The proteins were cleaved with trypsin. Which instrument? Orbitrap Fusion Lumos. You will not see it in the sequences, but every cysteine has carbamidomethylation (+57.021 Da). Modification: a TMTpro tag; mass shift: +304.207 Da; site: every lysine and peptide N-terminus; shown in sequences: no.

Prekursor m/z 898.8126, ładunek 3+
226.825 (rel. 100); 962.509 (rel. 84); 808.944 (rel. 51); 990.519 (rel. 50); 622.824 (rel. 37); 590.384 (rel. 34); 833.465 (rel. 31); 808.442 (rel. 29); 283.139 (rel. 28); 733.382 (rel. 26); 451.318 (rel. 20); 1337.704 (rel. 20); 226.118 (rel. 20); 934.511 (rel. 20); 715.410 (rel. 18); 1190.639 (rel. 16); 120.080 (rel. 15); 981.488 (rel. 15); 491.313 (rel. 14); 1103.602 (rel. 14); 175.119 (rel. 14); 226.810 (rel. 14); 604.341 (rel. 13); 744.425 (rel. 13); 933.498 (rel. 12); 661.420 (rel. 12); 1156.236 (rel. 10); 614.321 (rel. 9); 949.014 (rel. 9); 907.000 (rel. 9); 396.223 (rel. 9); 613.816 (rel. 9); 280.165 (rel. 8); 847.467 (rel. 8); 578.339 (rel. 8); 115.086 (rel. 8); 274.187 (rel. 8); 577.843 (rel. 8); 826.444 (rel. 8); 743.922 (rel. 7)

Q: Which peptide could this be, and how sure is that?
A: {"SVVAGDEPQGLFSLGSLESTAAVR": "99%"}

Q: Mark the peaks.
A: 175.119 = y1; 274.187 = y2; 604.341 = y6; 733.382 = y7; 933.498 = y9; 990.519 = y10; 1103.602 = y11; 1190.639 = y12; 1337.704 = y13; 491.313 = b2; 590.384 = b3; 661.420 = b4; 833.465 = b6; 962.509 = b7; 934.511 = a7; 226.118 = int PQ; 283.139 = int PQG; 396.223 = int PQGL; 120.080 = imm(F)

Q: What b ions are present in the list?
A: b2, b3, b4, b6 and b7.

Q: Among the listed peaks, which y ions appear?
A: y1, y2, y6, y7, y9, y10, y11, y12 and y13.

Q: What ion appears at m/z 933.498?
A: m/z 933.498 = y9; the last 9 residues (SLESTAAVR), charge 1+.